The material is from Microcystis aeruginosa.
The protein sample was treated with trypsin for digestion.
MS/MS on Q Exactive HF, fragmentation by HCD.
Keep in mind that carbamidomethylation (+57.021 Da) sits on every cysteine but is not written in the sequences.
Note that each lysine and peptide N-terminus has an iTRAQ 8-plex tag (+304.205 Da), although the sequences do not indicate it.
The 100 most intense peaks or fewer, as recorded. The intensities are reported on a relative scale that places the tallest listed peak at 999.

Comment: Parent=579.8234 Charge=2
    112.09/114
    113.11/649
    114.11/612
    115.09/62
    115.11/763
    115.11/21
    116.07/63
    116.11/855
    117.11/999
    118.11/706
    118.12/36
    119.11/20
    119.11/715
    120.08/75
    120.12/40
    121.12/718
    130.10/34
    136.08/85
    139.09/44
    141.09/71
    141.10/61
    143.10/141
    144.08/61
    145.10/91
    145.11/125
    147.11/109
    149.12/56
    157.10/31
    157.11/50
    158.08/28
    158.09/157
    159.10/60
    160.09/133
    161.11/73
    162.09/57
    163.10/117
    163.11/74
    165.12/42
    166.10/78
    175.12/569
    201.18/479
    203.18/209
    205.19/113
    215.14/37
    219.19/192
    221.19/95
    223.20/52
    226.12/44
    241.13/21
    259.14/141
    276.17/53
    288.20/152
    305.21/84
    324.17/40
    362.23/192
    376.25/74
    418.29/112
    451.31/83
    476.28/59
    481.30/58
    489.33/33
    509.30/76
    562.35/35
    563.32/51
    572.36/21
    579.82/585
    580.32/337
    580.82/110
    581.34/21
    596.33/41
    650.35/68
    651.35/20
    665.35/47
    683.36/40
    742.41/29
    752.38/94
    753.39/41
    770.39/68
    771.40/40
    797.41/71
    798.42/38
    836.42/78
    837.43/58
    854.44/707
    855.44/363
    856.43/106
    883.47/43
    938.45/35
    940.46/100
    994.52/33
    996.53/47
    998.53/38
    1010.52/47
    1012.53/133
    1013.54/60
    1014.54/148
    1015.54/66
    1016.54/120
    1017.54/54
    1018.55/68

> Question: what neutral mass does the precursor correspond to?
By the relation M = (m/z − 1.00728) × 2, M is 1157.632 Da.

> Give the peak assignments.
y1 +R at 175.12; y2 +T at 276.17; y4 +SL at 476.28; y5 +S at 563.32; y6 +S at 650.35; y7 +F at 797.41; b1 +G at 362.23; b2 +F at 509.30; b3 +S at 596.33; b4 +S at 683.36; b5 +S at 770.39; b6 +L at 883.47; y1-H2O at 157.11; y1-NH3 at 158.09; y2-NH3 at 259.14; b4-H2O at 665.35; b5-H2O at 752.38; a2 at 481.30; precursor++ at 579.82; imm R-NH3 at 112.09; cleaved tag at 305.21; reporter at 113.11; reporter at 114.11; reporter at 115.11; reporter at 115.11; reporter at 116.11; reporter at 117.11; reporter at 118.11; reporter at 118.12; reporter at 119.11; reporter at 119.11; reporter at 120.12; reporter at 121.12; precursor++ isotope at 580.32; precursor++ 2nd isotope at 580.82; b5-H2O isotope at 753.39; b5 isotope at 771.40; y7 isotope at 798.42

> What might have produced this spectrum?
- GFSSSLTR, 99%

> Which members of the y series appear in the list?
y1, y2, y4, y5, y6 and y7.

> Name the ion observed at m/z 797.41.
m/z 797.41 is labelled y7, which refers to the last 7 residues (FSSSLTR), charge 1+.

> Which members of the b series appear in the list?
b1, b2, b3, b4, b5 and b6.